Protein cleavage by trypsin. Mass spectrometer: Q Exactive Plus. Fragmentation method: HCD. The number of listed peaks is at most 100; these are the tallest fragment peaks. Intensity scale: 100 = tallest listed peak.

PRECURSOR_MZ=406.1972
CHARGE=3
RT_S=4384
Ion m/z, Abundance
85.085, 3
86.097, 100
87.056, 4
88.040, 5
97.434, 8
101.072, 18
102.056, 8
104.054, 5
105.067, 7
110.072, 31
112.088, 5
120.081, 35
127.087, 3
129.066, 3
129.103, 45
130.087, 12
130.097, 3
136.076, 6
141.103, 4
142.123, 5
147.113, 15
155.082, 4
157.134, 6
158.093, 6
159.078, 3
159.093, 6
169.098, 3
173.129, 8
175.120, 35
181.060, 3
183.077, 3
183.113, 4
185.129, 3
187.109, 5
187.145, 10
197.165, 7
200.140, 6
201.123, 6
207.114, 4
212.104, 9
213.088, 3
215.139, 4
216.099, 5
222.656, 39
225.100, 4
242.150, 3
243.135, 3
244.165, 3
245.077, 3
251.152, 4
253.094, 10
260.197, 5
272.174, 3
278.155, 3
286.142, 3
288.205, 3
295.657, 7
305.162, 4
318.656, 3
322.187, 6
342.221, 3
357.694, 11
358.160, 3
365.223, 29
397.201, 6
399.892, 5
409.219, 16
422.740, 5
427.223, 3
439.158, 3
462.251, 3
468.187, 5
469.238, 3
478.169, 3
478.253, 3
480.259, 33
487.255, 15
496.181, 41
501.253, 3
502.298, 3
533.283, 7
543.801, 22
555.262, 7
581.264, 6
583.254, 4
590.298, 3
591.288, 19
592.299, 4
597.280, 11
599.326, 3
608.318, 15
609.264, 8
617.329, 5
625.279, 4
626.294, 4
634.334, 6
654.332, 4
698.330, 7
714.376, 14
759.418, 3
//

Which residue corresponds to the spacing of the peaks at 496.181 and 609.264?
A difference of 113.083 is observed; it matches leucine or isoleucine (L/I), residue mass 113.084.

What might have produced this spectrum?
#1 HDADGLQASFR [0.99]

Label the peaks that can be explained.
86.097 imm. L/I, 88.040 imm. D, 101.072 imm. Q, 110.072 imm. H, 112.088 imm. R-NH3, 120.081 imm. F, 158.093 y1-NH3, 159.078 int AS, 175.120 y1, 225.100 a2, 242.150 int LQ, 253.094 b2, 286.142 int DGL, 295.657 y5-H2O++, 305.162 y2-NH3, 322.187 y2, 409.219 y3, 439.158 b4, 462.251 y4-H2O, 468.187 a5, 478.169 b5-H2O, 480.259 y4, 496.181 b5, 591.288 y5-NH3, 608.318 y5, 609.264 b6

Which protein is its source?
Ribonuclease H2 subunit C (Rnaseh2c, Q9CQ18), residues 54 to 64.

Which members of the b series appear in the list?
b2, b4, b5 and b6.

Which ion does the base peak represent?
m/z 86.097 is labelled imm. L/I, which refers to the immonium ion of leucine or isoleucine.

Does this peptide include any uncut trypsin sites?
It has none.